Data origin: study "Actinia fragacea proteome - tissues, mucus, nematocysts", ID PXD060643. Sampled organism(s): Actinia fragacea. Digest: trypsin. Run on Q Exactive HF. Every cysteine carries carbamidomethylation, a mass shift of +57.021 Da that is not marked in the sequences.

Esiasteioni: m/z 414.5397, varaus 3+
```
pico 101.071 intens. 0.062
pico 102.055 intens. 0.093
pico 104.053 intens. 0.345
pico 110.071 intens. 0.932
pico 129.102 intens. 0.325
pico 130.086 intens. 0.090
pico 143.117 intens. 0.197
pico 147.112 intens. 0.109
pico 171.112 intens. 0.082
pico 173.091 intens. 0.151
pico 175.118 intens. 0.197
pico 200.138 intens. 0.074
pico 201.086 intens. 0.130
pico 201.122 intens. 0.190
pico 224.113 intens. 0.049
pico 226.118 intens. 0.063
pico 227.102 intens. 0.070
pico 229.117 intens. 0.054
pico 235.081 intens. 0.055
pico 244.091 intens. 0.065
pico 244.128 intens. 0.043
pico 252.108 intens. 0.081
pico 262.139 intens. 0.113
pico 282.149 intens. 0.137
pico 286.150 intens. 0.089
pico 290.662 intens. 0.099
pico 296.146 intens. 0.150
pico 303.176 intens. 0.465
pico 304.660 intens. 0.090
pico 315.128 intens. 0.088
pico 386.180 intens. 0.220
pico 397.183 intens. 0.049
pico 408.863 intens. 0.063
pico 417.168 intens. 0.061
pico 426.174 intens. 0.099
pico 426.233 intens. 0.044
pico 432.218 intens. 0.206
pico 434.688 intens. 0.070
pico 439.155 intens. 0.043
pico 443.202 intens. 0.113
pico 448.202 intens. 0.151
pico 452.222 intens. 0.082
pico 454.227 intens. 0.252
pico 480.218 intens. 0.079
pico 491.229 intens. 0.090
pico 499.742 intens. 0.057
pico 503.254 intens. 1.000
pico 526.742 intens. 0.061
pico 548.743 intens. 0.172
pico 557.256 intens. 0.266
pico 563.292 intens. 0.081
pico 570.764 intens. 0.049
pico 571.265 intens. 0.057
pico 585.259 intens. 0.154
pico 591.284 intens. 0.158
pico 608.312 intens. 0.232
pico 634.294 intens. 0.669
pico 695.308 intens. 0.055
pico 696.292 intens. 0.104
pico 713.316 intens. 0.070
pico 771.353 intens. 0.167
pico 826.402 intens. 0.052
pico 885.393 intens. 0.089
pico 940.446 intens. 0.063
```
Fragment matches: {"y1": 175.118, "y2": 303.176, "y3": 432.218, "y4": 503.254, "y5": 634.294, "y6": 771.353, "y6²⁺": 386.180, "y7": 885.393, "y7²⁺": 443.202, "y8²⁺": 499.742, "y9²⁺": 557.256, "b2": 244.128, "b5": 608.312, "b5²⁺": 304.660, "y2-NH3": 286.150, "y7-NH3²⁺": 434.688, "y8-NH3²⁺": 491.229, "y9-NH3²⁺": 548.743, "b2-H2O": 226.118, "b2-NH3": 227.102, "b4-NH3": 454.227, "b5-NH3": 591.284, "b5-NH3²⁺": 296.146, "b7-NH3²⁺": 397.183, "p-NH3³⁺": 408.863, "internal-AE-CO": 173.091, "internal-AE": 201.086, "internal-DL-CO": 201.122, "internal-NH-CO": 224.113, "internal-DL": 229.117, "internal-NH": 252.108, "internal-DLNH": 480.218, "imm Q": 101.071, "imm E": 102.055, "imm M": 104.053, "imm H": 110.071}
Candidate peptides:
1) KDLNHMAEQR: 0.99
Formula: C50H84N18O17S; Monoisotopic mass: 1240.5983 Da; Precursor error: -0.8 ppm; Matched intensity: 73%; Cleavages seen: 9 of 9; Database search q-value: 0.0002; Termini: one end was not made by the enzyme; Order not shown by the fragments: none